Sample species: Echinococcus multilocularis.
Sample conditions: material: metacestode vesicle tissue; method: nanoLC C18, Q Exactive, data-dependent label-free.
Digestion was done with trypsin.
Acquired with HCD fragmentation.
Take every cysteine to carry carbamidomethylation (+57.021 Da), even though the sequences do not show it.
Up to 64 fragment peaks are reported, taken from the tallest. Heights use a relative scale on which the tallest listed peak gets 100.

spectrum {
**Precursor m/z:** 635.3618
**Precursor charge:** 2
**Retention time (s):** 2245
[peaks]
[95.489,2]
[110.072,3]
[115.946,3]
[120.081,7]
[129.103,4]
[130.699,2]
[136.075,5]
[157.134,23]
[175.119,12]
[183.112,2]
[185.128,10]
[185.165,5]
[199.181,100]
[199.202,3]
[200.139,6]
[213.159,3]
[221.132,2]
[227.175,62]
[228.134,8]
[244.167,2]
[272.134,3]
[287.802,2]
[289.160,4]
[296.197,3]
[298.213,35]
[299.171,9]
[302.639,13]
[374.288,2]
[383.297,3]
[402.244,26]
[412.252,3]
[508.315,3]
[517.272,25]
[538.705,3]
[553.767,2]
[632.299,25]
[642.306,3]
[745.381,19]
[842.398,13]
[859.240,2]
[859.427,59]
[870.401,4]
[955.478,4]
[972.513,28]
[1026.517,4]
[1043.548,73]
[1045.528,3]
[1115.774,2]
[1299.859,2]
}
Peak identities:
mz,ion
157.134,IA-CO internal
175.119,y1
185.128,IA internal
199.181,a2
200.139,IN-CO internal
227.175,b2
228.134,IN internal
272.134,y2-NH3
289.160,y2
298.213,b3
299.171,AIN internal
402.244,y3
412.252,IAIN internal
508.315,b5-NH3
517.272,y4
632.299,y5
745.381,y6
842.398,y7-NH3
859.427,y7
955.478,y8-NH3
972.513,y8
1026.517,y9-NH3
1043.548,y9
Top hit: LIAINLDDLNR
Probability correct: 99%
Calculated mass: 1268.7089 Da; Mass error: +0.2 ppm; Explained intensity: 86%; Protein: Prolyl endopeptidase (A0A068YA74); Precursor neutral mass: 1268.709 Da; Stretches of unproven order: none